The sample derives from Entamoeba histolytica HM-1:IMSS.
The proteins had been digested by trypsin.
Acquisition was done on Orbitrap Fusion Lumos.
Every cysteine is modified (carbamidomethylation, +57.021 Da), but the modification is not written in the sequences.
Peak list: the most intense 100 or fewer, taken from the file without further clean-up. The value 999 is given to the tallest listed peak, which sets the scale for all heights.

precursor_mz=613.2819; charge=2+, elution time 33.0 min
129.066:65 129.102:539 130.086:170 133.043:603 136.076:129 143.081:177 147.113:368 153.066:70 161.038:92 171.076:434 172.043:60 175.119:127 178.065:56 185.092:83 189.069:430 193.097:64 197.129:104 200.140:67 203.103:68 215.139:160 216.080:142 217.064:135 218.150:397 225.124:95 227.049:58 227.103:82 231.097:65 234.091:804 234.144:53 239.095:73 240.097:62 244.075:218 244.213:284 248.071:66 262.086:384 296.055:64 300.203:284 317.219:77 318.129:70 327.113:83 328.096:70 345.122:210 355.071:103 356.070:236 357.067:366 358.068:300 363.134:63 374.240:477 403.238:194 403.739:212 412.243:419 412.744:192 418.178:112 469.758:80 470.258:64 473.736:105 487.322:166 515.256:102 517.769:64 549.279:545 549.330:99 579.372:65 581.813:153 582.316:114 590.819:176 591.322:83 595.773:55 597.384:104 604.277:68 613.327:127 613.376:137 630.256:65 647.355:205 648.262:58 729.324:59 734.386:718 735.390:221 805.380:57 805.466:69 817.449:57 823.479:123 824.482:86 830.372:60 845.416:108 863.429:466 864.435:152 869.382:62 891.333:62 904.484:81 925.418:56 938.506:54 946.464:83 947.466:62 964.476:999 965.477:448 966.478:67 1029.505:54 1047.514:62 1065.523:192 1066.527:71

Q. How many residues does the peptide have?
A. 11 residues.

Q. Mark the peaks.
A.
- 147.11: y1 +K
- 218.15: y2 +A
- 317.22: y3 +V
- 374.24: y4 +G
- 487.32: y5 +L
- 647.36: y6 +C
- 734.39: y7 +S
- 863.43: y8 +E
- 964.48: y9 +T
- 1065.52: y10 +T
- 262.09: b2 +CT
- 363.13: b3 +T
- 129.10: y1-H2O
- 130.09: y1-NH3
- 200.14: y2-H2O
- 845.42: y8-H2O
- 946.46: y9-H2O
- 473.74: y9-H2O^2
- 1047.51: y10-H2O
- 244.08: b2-H2O
- 345.12: b3-H2O
- 891.33: b8-H2O
- 133.04: a1
- 234.09: a2
- 604.28: prec-H2O^2
- 185.09: internal-TT-H2O
- 203.10: internal-TT
- 231.10: internal-TE
- 248.07: internal-SC
- 318.13: internal-TES
- 418.18: internal-SCLG
- 735.39: y7 isotope
- 864.44: y8 isotope
- 947.47: y9-H2O isotope
- 965.48: y9 isotope
- 966.48: y9 2nd isotope
- 1066.53: y10 isotope

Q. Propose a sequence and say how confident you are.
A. {"CTTESCLGVAK": "confident, 99%"}

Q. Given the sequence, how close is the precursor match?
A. Expected m/z 613.2812; deviation +1.1 ppm.